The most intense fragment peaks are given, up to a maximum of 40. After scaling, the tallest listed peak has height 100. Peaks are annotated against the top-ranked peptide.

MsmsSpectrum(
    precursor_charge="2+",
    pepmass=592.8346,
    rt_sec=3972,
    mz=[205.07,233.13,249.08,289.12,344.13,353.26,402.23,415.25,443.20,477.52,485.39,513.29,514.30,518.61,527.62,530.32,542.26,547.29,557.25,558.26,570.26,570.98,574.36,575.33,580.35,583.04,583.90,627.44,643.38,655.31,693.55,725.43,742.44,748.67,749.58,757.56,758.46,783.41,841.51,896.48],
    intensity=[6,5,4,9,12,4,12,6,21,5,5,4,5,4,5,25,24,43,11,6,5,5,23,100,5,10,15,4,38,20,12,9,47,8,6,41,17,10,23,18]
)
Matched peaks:
289.12 y_2
402.23 y_3
530.32 y_4
643.38 y_5
742.44 y_6
841.51 y_7
344.13 b_3
443.20 b_4
542.26 b_5
655.31 b_6
783.41 b_7
896.48 b_8
513.29 y_4-NH3
725.43 y_6-NH3
415.25 a_4
514.30 a_5
627.44 a_6
583.90 prec-H2O++
Leading candidate: N(deam)DIVVLQLNR, probability 98%
Mods: deamidation on N1 | Intensity explained: 48% | Cleavages seen: 6 of 9 | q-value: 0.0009 | Protein: Elastase, neutrophil expressed (ELANE, A0A8D1C199) | Location: 116-125 | Precursor neutral mass: 1183.655 Da | Order not fixed by the main ion series: N1-I3, N9-R10

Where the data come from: Proteins were subjected to digestion with trypsin. The peptide ions were fragmented by CID; the mass spectrometer was LTQ Orbitrap Velos. Fragment tolerance: 0.5 m/z.